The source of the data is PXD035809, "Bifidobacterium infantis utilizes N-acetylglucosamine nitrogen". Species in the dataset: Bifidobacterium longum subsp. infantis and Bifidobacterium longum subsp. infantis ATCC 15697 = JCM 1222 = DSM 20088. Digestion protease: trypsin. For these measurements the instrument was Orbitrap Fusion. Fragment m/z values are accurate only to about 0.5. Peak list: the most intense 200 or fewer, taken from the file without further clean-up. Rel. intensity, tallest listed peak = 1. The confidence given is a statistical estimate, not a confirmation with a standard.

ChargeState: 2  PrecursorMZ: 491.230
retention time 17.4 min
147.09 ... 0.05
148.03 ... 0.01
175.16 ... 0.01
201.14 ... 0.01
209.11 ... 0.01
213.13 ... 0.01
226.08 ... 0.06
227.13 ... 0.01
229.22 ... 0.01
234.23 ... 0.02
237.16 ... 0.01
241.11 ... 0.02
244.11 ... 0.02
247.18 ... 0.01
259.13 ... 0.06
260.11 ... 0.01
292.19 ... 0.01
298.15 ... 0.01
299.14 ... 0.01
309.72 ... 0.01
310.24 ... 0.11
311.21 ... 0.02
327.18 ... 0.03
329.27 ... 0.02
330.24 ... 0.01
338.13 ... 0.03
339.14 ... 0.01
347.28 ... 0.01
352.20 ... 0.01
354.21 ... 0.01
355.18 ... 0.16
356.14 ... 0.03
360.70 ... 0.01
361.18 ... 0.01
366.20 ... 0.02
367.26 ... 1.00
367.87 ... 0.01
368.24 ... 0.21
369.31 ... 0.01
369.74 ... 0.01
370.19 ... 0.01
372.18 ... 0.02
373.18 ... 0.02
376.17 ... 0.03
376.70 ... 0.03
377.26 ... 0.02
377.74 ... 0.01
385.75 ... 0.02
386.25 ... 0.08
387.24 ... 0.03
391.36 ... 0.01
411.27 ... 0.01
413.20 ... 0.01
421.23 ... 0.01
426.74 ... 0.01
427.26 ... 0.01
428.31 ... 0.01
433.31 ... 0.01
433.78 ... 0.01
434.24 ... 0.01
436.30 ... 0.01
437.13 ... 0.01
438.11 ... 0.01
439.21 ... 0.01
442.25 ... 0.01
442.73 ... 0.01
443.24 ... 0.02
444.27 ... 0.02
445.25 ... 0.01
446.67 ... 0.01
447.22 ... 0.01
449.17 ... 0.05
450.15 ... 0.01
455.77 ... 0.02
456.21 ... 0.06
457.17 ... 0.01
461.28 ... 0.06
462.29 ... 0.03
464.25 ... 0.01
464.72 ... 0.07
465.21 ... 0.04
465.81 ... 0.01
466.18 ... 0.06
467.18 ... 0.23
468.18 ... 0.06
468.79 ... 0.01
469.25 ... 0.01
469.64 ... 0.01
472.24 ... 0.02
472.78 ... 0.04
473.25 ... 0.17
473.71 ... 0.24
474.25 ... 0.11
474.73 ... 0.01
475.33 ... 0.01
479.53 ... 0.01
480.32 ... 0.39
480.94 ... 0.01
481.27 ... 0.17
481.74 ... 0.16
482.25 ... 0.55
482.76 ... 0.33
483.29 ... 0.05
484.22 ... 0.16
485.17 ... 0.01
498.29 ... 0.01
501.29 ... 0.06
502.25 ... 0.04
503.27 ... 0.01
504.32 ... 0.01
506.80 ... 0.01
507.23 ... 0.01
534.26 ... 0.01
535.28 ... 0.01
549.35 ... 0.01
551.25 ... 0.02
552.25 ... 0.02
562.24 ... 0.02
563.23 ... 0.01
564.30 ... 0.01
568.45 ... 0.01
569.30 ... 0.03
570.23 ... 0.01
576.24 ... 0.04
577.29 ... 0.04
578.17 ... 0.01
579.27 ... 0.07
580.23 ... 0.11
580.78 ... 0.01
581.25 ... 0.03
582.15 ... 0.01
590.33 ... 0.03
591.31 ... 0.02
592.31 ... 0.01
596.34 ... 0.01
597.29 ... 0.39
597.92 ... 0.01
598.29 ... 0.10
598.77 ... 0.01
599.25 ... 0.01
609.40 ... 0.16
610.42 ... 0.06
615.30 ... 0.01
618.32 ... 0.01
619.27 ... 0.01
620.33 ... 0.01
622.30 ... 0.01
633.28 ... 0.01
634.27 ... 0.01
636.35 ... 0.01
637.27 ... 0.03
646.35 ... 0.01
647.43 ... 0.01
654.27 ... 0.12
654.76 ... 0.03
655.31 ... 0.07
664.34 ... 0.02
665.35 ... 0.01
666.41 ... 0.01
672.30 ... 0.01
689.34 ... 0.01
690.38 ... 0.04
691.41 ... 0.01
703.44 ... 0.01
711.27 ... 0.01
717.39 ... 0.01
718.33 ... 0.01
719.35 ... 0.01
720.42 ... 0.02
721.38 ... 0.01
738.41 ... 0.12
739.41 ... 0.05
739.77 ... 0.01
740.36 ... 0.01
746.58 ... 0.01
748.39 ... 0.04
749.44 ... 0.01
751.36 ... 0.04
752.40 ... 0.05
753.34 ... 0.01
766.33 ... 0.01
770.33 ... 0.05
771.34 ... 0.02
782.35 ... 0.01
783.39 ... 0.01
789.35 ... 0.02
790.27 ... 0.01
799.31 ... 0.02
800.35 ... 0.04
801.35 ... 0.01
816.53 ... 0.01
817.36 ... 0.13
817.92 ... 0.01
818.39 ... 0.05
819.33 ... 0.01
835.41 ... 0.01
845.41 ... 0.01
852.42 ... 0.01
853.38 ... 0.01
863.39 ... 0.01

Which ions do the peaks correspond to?
y1 +K (147.09); y2 +Y (310.24); y3 +G (367.26); y4 +L (480.32); y5 +E (609.40); y6 +E (738.41); b4 (502.25); y6-H2O (720.42); b2-H2O (226.08); b3-H2O (355.18); b4-H2O (484.22); b5-H2O (597.29); b6-H2O (654.27); b7-H2O (817.36); precursor-H2O++ (482.25); b4-H2O iso1 (485.17); b4 iso1 (503.27); y5 iso1 (610.42); y6-H2O iso1 (721.38); y6 iso1 (739.41)

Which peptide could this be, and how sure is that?
ENEELGYK (0.99)

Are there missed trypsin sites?
No.

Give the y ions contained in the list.
y1, y2, y3, y4, y5 and y6.